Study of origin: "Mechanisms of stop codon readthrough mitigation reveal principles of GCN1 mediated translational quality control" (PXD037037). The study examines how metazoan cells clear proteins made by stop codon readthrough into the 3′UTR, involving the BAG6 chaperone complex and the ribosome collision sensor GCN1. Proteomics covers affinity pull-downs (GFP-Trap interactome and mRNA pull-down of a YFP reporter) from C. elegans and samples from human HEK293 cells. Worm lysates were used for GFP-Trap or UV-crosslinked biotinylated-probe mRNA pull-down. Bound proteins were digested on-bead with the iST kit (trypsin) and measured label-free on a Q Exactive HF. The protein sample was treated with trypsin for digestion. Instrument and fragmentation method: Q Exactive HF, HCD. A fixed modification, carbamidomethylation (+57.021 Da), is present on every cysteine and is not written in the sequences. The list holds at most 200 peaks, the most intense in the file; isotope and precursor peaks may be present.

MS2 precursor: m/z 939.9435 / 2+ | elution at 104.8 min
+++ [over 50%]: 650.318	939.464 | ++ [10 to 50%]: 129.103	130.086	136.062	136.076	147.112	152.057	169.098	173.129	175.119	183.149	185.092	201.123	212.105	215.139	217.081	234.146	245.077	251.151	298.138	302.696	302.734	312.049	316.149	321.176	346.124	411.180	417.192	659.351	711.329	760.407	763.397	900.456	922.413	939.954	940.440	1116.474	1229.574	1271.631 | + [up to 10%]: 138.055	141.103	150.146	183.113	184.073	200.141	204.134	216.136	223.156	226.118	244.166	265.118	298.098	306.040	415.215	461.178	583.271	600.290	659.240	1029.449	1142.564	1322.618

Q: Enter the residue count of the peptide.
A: Its length is 16 residues.

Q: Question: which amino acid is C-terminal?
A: It is lysine (K).

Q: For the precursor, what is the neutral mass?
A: Multiplying (m/z − 1.00728) by 2 gives a neutral mass of 1877.872 Da.

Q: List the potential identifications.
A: VTDEYEELHIPTMSSK
Assignment confidence: confident, 99%

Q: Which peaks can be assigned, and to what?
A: 147.112 y1 | 234.146 y2 | 321.176 y3 | 650.318 y6 | 763.397 y7 | 900.456 y8 | 1142.564 y10 | 1271.631 y11 | 201.123 b2 | 316.149 b3 | 1116.474 b9 | 1229.574 b10 | 129.103 y1-18 | 130.086 y1-17 | 216.136 y2-18 | 183.113 b2-18 | 298.138 b3-18 | 173.129 a2 | 217.081 int(TD) | 223.156 int(LH-28) | 245.077 int(DE) | 251.151 int(LH) | 346.124 int(TDE) | 136.076 imm(Y)

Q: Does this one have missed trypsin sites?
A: No, none.

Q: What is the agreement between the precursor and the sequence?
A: The m/z should be 939.9431 in theory, so the error is +0.4 ppm.

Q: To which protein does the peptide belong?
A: Branched-chain-amino-acid aminotransferase, cytosolic (bcat-1, P54688, Caenorhabditis elegans), residues 372 to 387.